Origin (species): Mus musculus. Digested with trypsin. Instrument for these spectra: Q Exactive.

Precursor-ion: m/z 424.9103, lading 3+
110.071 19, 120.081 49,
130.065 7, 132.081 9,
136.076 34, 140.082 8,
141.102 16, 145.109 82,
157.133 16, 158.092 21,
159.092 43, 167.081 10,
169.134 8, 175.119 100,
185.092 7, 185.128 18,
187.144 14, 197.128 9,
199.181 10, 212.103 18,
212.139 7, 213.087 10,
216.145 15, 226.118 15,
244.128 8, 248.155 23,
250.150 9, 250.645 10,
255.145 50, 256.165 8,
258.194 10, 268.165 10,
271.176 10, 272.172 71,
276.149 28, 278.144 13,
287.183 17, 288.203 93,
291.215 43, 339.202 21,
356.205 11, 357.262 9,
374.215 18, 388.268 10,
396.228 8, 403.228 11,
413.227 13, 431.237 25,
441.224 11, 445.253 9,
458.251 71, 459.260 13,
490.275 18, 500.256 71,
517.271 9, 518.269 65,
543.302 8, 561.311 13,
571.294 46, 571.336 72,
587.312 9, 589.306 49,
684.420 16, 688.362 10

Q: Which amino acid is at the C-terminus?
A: That is arginine (R).

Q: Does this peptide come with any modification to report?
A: Yes, an iTRAQ 4-plex tag on the N-terminus.

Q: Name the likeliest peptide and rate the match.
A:
- (itraq4)-AASGSALLWPR - 99%

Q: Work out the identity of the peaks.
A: 175.119 -> y1, 272.172 -> y2, 458.251 -> y3, 571.336 -> y4, 684.420 -> y5, 216.145 -> b1, 287.183 -> b2, 374.215 -> b3, 431.237 -> b4, 518.269 -> b5, 589.306 -> b6, 158.092 -> y1-17, 255.145 -> y2-17, 441.224 -> y3-17, 356.205 -> b3-18, 413.227 -> b4-18, 500.256 -> b5-18, 571.294 -> b6-18, 490.275 -> a5, 561.311 -> a6, 157.133 -> int(AL-28), 185.128 -> int(AL), 159.092 -> W immonium, 145.109 -> tag ion